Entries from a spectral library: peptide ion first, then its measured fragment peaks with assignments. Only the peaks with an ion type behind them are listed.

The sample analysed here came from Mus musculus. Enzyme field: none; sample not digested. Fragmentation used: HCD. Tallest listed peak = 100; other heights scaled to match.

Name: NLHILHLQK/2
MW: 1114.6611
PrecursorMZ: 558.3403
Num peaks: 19
101.0714 23 imm(Q)
110.0717 53 imm(H)
129.1025 100 y1-H2O+
130.0865 18 y1-NH3+
147.1129 43 y1+
211.1078 21 b2-NH3+
228.1345 32 b2+
257.1609 11 y2-H2O+
258.1449 20 y2-NH3+
275.1716 16 y2+
365.1934 43 b3+
388.2557 20 y3+
444.7745 69 y7++
485.2857 12 b8++
638.3988 31 y5+
728.4208 16 b6+
751.4823 28 y6+
841.5042 17 b7+
888.5413 58 y7+
Match confidence: very strong, 99%

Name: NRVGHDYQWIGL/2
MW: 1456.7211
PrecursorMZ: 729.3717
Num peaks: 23
101.0715 14 imm(Q)
110.0718 29 imm(H)
132.1022 9 y1+
136.0759 31 imm(Y)
159.0919 71 imm(W)
171.1130 11 y2-H2O+
189.1236 9 y2+
271.1516 6 b2+
302.2078 9 y3+
340.1676 10 b6++
421.6994 11 b7++
485.7287 100 b8++
564.3007 7 b5+
570.2538 7 b9-NH3++
578.7684 72 b9++
635.3107 29 b10++
663.8210 12 b11++
679.3278 16 b6+
842.3908 14 b7+
942.4536 5 a8+
970.4493 41 b8+
1128.5339 6 a9+
1156.5295 14 b9+
Match confidence: very strong, 99%

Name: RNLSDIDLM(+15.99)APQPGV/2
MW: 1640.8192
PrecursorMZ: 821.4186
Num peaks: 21
104.0536 3 imm(M)
175.1083 4 y2+
254.1504 2 y3-H2O+
272.1611 100 y3+
297.1565 7 APQ internal
315.1670 6 NLS internal
480.2461 5 y5-NH3+
497.2733 7 y5+
537.7671 5 b9++
568.3100 5 y6+
586.2958 7 b5+
699.3801 3 b6+
814.4074 11 b7+
927.4917 6 b8+
1074.5278 8 b9+
1081.5686 4 b10-CH4SO+
1117.5693 5 a10+
1145.5646 14 b10+
1306.6777 7 b12-CH4SO+
1342.6810 4 a12+
1370.6779 17 b12+
Match confidence: very strong, 99%